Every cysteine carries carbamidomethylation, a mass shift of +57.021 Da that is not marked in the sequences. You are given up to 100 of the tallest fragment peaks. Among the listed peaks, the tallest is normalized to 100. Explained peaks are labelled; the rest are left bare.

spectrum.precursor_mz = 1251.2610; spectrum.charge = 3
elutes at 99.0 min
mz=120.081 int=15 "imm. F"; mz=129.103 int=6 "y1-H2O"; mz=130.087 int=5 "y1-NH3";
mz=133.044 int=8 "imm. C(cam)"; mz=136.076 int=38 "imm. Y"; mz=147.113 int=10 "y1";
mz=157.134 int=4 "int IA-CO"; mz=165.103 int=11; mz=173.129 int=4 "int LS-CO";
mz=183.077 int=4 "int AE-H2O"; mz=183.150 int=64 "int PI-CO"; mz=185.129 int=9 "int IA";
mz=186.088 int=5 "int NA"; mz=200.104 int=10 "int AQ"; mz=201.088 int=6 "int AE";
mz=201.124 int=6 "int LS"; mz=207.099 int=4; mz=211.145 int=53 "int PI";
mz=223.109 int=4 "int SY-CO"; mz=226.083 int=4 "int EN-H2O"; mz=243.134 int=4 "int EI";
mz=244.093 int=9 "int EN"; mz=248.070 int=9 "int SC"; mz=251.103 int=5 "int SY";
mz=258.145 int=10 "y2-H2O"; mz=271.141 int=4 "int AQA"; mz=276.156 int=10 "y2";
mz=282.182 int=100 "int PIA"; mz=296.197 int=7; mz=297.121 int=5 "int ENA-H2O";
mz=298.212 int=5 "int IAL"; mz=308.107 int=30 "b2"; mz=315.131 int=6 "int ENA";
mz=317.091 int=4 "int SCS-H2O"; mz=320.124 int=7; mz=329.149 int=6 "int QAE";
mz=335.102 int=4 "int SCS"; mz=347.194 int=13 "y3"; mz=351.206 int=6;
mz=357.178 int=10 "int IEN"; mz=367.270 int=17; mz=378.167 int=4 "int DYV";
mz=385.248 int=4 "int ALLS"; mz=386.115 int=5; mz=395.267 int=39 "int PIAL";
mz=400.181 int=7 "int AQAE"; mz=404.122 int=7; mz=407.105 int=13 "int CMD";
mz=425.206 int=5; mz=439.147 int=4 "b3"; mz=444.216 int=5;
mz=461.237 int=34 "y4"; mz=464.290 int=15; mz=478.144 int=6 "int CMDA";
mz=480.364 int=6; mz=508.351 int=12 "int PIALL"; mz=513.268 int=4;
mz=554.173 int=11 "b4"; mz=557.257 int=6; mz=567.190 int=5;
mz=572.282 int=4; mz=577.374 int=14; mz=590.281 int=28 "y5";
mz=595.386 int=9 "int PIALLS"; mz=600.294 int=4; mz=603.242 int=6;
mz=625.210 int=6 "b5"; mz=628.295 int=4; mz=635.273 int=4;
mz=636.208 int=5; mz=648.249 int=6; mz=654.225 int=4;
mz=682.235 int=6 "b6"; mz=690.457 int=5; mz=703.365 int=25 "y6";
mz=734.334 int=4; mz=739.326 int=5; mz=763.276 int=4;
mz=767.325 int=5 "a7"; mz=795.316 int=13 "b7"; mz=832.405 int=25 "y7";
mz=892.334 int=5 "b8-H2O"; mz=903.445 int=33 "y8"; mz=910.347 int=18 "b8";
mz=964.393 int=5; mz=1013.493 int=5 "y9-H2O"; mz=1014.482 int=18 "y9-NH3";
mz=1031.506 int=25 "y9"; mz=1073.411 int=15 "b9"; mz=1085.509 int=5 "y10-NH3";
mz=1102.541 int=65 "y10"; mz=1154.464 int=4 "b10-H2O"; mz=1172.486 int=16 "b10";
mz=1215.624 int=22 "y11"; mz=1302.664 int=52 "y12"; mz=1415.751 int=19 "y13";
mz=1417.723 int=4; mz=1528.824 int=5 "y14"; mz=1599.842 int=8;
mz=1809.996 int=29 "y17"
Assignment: FCMDAGLDYVSCSSYSVPIALLSIAQAEIENAEK (99%)
Molecular formula: C163H255N39O56S3; Matched intensity: 85%; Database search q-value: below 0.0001; Neutral mass: 3750.761 Da

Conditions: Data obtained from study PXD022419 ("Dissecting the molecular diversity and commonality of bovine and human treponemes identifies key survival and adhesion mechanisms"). Sample conditions: material: cell pellet. For digestion, trypsin was used. Acquisition instrument: Q Exactive.